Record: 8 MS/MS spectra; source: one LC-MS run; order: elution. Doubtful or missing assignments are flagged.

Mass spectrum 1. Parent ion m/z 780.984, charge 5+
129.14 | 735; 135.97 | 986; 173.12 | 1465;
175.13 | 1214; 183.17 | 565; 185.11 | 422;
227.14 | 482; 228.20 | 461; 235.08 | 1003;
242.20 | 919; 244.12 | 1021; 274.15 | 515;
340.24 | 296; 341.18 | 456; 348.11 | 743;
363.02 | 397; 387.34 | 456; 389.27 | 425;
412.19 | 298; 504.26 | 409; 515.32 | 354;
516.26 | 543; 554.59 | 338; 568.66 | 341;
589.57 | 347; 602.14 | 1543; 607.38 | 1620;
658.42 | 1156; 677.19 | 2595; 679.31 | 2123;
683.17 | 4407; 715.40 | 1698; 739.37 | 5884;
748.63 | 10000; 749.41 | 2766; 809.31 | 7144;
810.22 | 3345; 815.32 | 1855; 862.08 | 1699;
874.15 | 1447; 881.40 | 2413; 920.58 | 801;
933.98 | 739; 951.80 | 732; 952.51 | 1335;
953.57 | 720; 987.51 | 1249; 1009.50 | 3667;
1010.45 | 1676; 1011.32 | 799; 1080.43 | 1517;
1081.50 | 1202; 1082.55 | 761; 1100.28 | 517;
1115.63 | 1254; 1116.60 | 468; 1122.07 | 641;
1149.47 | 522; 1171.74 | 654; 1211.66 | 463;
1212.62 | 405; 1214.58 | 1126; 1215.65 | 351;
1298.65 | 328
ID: IRDEERESQFGYVHGVSGPVVTASSMAGAAMYELVR selected as M+2
Probability: 99%
Modified residues: none
Organism: Xenopus laevis
Identified fragments: 748.63 b20 3+, 683.17 b18 3+, 1009.50 y9, 881.40 y7, 679.31 y5, 815.32 b22 3+, 715.40 b19 3+, 1010.45 y9 isotope, 1080.43 y10, 874.15 b14 2+, 952.51 y8, 987.51 a8, 175.13 y1, 1081.50 y10 isotope, 135.97 Imm-Y, 242.20 a2, 953.57 y8 isotope, 1122.07 b20 2+, 516.26 y4, 274.15 y2, 1211.66 y11, 387.34 y3, 1212.62 y11 isotope, 1298.65 y12, 340.24 y5 2+

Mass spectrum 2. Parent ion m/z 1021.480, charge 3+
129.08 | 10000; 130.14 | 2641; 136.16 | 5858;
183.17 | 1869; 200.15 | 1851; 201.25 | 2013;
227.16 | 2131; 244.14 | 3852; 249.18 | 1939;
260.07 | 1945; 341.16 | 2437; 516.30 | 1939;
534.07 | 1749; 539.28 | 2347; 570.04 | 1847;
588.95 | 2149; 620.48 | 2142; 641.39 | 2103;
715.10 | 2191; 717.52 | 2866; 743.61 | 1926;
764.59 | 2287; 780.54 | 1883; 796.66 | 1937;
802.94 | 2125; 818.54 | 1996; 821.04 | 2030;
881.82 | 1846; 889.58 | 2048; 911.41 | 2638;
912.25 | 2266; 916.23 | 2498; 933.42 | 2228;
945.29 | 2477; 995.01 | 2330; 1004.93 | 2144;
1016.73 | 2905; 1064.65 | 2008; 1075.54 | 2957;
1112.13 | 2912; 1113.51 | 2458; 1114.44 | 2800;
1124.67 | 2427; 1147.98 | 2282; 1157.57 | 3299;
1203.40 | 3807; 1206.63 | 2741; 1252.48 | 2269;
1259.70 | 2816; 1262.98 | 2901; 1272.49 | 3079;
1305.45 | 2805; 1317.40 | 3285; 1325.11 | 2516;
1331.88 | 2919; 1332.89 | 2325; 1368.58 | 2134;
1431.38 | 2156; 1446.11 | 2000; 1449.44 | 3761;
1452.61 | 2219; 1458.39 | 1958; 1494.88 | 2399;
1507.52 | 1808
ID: unassigned

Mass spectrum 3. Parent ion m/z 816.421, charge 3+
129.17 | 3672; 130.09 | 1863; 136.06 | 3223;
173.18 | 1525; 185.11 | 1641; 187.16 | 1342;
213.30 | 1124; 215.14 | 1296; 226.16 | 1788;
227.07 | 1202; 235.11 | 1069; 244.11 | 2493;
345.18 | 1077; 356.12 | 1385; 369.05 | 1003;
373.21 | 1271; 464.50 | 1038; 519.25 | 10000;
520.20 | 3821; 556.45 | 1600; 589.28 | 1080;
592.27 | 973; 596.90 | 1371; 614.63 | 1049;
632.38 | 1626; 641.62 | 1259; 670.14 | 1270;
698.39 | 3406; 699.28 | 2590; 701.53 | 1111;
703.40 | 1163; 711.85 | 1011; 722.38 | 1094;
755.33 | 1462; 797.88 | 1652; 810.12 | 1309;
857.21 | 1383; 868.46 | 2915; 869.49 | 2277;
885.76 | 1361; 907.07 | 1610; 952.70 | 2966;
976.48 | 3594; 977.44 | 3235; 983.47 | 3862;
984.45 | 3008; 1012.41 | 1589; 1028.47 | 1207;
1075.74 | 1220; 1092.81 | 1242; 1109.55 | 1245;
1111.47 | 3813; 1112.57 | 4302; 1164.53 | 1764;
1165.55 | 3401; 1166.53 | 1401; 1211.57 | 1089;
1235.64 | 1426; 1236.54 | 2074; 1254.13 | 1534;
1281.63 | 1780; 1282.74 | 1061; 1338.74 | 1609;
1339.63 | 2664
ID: DVDRIVGLDQVAGMGDTALPGAFK selected as M+2
Probability: 98%
Modified residues: none
Identified fragments: 519.25 y5, 983.47 b9, 520.20 y5 isotope, 1111.47 b10, 976.48 y10, 698.39 b6, 1165.55 y23 2+, 984.45 b9 isotope, 868.46 b8, 244.11 b4 2+, 1281.63 b12, 1164.53 y12, 632.38 y6, 1338.74 b13, 556.45 b10 2+, 1012.41 b20 2+, 755.33 b7, 1235.64 y13, 187.16 a2, 215.14 b2, 670.14 b13 2+, 641.62 b12 2+, 703.40 y7, 1282.74 b12 isotope

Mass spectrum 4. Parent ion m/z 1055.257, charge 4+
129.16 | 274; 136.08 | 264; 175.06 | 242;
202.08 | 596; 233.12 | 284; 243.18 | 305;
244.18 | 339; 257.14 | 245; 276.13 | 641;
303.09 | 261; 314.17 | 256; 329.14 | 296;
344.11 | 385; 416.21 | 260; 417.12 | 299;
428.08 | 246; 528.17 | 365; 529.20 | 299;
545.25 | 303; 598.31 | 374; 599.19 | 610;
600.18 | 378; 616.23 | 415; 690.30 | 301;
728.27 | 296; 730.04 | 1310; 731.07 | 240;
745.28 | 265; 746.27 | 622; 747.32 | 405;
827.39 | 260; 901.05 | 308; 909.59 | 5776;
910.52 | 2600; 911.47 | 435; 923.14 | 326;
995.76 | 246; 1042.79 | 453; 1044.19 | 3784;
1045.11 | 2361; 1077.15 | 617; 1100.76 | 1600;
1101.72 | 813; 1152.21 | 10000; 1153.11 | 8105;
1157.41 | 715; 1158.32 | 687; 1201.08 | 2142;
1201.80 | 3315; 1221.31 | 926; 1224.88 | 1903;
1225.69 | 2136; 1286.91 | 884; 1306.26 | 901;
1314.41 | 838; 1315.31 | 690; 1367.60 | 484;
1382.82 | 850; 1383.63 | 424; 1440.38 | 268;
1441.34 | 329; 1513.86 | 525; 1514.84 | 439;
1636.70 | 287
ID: SNTGGQAFPQCVFDHWQILPGDPFDNTTRPSQVVAETR selected as M+2
Probability: 98%
Modified residues: none
Identified fragments: 1152.21 y30 3+, 909.59 y16 2+, 1044.19 y19 2+, 1201.08 y31 3+, 1225.69 y11-H2O, 1224.88 y32 3+, 1100.76 y20 2+, 730.04 y13 2+, 1221.31 y22 2+, 1382.82 y24 2+, 1314.41 y23 2+, 1157.41 y21 2+, 276.13 y2, 746.27 b8-NH3, 599.19 b7-NH3, 202.08 b2, 1513.86 y26 2+, 616.23 b7, 598.31 b7-H2O, 528.17 b6-NH3, 545.25 b6, 417.12 b5, 1440.38 y25 2+, 745.28 b8-H2O, 303.09 b3, 175.06 y1

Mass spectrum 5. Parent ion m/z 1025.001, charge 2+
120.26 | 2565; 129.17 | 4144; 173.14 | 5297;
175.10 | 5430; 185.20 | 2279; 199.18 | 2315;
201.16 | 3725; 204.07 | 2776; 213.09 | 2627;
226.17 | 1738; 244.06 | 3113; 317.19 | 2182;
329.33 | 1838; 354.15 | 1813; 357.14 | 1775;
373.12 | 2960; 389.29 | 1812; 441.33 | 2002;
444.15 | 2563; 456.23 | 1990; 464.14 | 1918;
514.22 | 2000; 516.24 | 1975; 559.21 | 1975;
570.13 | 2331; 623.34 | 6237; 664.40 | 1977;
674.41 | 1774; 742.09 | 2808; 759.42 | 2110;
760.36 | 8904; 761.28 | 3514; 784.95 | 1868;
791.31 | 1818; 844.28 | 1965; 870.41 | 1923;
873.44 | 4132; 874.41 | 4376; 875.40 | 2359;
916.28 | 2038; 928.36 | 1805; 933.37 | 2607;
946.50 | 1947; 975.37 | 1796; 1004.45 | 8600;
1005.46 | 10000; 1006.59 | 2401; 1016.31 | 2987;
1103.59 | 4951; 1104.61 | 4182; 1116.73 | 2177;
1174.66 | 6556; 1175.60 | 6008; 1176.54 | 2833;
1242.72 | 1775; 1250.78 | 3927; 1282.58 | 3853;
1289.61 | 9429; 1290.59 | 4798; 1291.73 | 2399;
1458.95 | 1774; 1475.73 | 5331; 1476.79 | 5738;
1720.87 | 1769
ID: SLQDEWDAVMLHSFTLR selected as M+1
Probability: 99%
Modified residues: none
Identified fragments: 1289.61 y11, 760.36 y6, 1004.45 y8, 1174.66 y10, 623.34 y5, 1175.60 y10 isotope, 1476.79 y12 isotope, 175.10 y1, 1475.73 y12, 173.14 a2, 1103.59 y9, 1290.59 y11 isotope, 874.41 b7, 1104.61 y9 isotope, 873.44 y7, 201.16 b2, 761.28 y6 isotope, 120.26 Imm-F, 444.15 b4, 875.40 b7 isotope, 759.42 b6, 329.33 b3, 389.29 y3, 928.36 b8-NH3

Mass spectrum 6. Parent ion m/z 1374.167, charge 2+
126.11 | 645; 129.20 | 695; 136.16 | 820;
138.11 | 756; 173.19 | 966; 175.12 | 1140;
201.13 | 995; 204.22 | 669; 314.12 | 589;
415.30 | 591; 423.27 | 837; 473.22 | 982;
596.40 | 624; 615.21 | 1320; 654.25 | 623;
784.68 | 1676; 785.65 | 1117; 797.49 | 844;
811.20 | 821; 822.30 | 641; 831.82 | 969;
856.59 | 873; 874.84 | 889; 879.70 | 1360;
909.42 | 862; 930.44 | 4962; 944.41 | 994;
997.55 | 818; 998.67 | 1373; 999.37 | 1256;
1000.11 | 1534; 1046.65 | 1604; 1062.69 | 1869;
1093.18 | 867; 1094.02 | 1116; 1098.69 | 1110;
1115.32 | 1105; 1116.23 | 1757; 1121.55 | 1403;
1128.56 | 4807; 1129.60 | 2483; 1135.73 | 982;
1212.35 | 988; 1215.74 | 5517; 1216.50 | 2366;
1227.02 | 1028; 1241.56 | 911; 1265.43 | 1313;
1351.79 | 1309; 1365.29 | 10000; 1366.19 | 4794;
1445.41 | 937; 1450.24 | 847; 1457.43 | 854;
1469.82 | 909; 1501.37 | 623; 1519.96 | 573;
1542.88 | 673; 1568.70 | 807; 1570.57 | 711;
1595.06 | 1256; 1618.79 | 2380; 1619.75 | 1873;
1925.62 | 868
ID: NSDRQWLIDTLYAFNSGNVETFR selected as M+1
Probability: 90%
Modified residues: none
Identified fragments: 1215.74 y20 2+, 1128.56 b9, 1129.60 b9 isotope, 1618.79 y14, 1619.75 y14 isotope, 175.12 y1, 473.22 b4, 1241.56 y11, 909.42 y8, 423.27 y3, 136.16 Imm-Y, 822.30 y7

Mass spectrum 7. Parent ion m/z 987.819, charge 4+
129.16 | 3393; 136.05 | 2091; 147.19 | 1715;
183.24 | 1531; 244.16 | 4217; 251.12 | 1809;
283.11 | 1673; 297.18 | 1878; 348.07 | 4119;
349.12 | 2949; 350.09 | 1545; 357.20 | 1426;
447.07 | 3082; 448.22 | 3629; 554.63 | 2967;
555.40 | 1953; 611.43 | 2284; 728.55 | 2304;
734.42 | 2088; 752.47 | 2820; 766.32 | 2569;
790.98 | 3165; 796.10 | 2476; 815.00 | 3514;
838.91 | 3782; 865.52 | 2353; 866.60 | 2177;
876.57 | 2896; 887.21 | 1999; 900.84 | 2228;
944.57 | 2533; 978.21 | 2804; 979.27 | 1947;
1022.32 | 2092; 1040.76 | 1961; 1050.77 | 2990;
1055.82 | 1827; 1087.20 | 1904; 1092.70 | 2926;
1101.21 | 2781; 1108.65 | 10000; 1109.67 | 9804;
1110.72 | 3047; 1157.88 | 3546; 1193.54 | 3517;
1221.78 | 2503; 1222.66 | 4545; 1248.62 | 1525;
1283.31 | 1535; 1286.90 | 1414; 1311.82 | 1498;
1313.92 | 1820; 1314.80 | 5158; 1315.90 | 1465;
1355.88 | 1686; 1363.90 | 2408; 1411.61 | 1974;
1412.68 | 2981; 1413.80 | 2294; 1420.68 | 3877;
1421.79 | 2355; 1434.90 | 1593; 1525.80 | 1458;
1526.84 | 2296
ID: HLQLAVRNDEELNKLLGGVTIAQGGVLPNIQSVLLPK selected as M+1
Probability: 85%
Modified residues: none
Identified fragments: 1108.65 y10, 244.16 y2, 1420.68 b27 2+, 838.91 b23 3+, 1157.88 b21 2+, 1193.54 b22 2+, 129.16 y1-H2O, 1050.77 b19 2+, 1101.21 b20 2+, 1221.78 y11, 796.10 b22 3+, 1363.90 b26 2+, 611.43 y11 2+, 1022.32 y21-H2O 2+, 251.12 b2, 147.19 y1, 1434.90 y14, 1525.80 b29 2+, 357.20 y3

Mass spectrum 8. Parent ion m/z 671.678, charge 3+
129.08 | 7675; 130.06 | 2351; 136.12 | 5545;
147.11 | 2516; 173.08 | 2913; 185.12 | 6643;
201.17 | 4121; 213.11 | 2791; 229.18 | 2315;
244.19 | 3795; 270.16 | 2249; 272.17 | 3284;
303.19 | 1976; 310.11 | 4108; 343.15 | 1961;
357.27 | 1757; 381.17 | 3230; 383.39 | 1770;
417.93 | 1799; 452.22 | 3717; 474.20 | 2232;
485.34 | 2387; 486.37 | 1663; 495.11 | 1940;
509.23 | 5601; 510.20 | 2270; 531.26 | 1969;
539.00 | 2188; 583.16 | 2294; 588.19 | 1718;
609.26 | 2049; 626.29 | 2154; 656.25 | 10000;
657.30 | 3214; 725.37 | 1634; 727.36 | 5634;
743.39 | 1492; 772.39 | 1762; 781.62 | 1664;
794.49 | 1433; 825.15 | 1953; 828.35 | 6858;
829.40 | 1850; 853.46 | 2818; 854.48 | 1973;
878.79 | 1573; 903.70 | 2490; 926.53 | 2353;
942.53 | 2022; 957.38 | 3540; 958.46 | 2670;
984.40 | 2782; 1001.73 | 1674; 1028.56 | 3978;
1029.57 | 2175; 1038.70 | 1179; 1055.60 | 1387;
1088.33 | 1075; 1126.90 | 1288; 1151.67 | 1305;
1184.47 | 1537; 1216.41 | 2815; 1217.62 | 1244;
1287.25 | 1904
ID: IVGLDQVAGMAETAFGAAYK selected as M+1
Probability: 99%
Modified residues: none
Identified fragments: 656.25 y6, 129.08 y1-H2O, 828.35 y8, 185.12 a2, 727.36 y7, 509.23 y5, 136.12 Imm-Y, 310.11 y2, 1028.56 y10, 452.22 y4, 957.38 y9, 381.17 y3, 657.30 y6 isotope, 853.46 b9, 1216.41 y12, 213.11 b2, 984.40 b10, 958.46 y9 isotope, 147.11 y1, 510.20 y5 isotope, 270.16 b3, 1029.57 y10 isotope, 626.29 b6, 609.26 b6-NH3 or y12 2+, 854.48 b9 isotope, 829.40 y8 isotope, 725.37 b7, 1184.47 b12, 743.39 b15-H2O 2+, 1055.60 b11

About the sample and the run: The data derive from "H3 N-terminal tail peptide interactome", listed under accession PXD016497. The specimen is from Xenopus laevis. The study asks why the histone variant H3.3, and in particular its serine 31, is required for Xenopus gastrulation. Biotinylated H3.3 N-terminal tail peptides (wild type, S31A, phospho-mimic S31D) were used as baits in pull-downs from interphase or mitotic Xenopus egg extracts to identify proteins attracted or repelled by the S31 change. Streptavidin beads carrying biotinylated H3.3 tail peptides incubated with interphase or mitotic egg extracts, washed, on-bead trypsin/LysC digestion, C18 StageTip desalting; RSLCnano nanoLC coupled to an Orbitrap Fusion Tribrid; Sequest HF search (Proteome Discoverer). The sample: material: egg extract; extract: biotinylated H3.3 N-terminal tail peptide pull-down, streptavidin beads. Peptides were generated by digestion with trypsin. Fragmentation used: HCD. Fragment tolerance: 0.5 m/z.